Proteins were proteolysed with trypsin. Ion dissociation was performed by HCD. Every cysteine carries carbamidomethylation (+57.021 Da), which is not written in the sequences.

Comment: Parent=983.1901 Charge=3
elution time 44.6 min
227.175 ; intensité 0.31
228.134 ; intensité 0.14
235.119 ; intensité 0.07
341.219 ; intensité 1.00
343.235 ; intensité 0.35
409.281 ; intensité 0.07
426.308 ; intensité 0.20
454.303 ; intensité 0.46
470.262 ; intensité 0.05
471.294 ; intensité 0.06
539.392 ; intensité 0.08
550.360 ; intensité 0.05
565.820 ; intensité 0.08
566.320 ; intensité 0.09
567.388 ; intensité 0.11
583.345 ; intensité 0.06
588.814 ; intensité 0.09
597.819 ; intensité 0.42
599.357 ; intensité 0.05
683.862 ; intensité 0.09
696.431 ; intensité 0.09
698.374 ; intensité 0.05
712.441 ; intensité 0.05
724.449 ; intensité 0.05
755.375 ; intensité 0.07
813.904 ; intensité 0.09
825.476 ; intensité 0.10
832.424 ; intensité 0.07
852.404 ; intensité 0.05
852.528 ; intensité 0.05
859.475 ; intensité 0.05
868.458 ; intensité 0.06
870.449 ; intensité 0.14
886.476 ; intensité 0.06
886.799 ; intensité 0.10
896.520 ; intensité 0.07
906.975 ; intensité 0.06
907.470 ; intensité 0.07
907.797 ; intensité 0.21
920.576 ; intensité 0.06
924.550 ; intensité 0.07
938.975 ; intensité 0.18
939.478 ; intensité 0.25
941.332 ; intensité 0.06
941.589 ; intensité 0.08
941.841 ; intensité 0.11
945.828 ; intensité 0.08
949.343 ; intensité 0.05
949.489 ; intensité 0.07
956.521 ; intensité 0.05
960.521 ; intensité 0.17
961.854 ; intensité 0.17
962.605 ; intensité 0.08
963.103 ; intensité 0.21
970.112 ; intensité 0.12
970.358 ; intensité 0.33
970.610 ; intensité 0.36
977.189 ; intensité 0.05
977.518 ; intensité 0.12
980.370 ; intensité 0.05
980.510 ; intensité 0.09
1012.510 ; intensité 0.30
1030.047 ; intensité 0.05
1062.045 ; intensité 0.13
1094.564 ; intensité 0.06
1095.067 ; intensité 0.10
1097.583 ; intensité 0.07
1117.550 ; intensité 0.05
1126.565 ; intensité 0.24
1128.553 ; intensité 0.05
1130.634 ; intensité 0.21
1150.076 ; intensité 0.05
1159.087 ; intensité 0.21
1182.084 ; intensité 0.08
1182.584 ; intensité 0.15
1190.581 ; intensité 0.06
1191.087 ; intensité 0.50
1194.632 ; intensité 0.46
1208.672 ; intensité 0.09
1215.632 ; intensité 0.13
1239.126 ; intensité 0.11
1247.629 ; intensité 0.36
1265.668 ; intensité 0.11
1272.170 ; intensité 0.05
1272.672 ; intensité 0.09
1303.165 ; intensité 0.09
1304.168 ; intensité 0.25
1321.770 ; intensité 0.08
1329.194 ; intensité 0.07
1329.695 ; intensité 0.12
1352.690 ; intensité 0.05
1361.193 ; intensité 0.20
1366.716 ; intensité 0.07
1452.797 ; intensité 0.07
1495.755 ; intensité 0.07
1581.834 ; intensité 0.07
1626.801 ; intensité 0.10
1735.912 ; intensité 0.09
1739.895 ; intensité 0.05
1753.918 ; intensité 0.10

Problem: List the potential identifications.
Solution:
* LINLLEEVFHLMETAPHTM[Oxidation]IQQPVK: secure

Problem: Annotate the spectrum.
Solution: {"y3+ +PVK": 343.235, "y4+ +Q": 471.294, "y5+ +Q": 599.357, "y6+ +I": 712.441, "y7+ +M[Oxidation]": 859.475, "y8+ +T": 960.521, "y9+ +H": 1097.583, "y10+ +P": 1194.632, "y10++": 597.819, "y11+ +A": 1265.668, "y12+ +T": 1366.716, "y12++": 683.862, "y13+ +E": 1495.755, "y14+ +M": 1626.801, "y14++": 813.904, "y15+ +L": 1739.895, "y15++": 870.449, "y16++ +H": 938.975, "y17++ +F": 1012.510, "y18++ +V": 1062.045, "y19++ +E": 1126.565, "y20++ +E": 1191.087, "y21++ +L": 1247.629, "y22++ +L": 1304.168, "y23++ +N": 1361.193, "y23+++": 907.797, "b2+ +LI": 227.175, "b3+ +N": 341.219, "b4+ +L": 454.303, "b5+ +L": 567.388, "b6+ +E": 696.431, "b7+ +E": 825.476, "b8+ +V": 924.550, "b10+ +FH": 1208.672, "b12+ +LM": 1452.797, "b13+ +E": 1581.834, "b15+ +TA": 1753.918, "b21++": 1239.126, "b22++ +Q": 1303.165, "y8-CH4SO+": 896.520, "y10-CH4SO+": 1130.634, "y10-CH4SO++": 565.820, "y10-H2O++": 588.814, "y16-CH4SO++": 906.975, "y17-CH4SO++": 980.510, "y18-CH4SO++": 1030.047, "y19-CH4SO++": 1094.564, "y20-CH4SO++": 1159.087, "y20-H2O++": 1182.084, "y20-NH3++": 1182.584, "y21-CH4SO++": 1215.632, "y22-CH4SO++": 1272.170, "y23-CH4SO++": 1329.194, "y23-NH3++": 1352.690, "b5-NH3+": 550.360, "b15-H2O+": 1735.912, "b15-H2O++": 868.458, "a4+": 426.308, "a5+": 539.392, "parent-CH4SO+++": 961.854, "parent-H2O+++": 977.189, "parent-NH3+++": 977.518, "internal IN": 228.134, "internal PH": 235.119, "internal NLLE": 470.262, "y10-CH4SO++ iso1": 566.320, "y16-CH4SO++ iso1": 907.470, "y16++ iso1": 939.478, "y19-CH4SO++ iso1": 1095.067, "y22-CH4SO++ iso1": 1272.672, "y23-CH4SO++ iso1": 1329.695}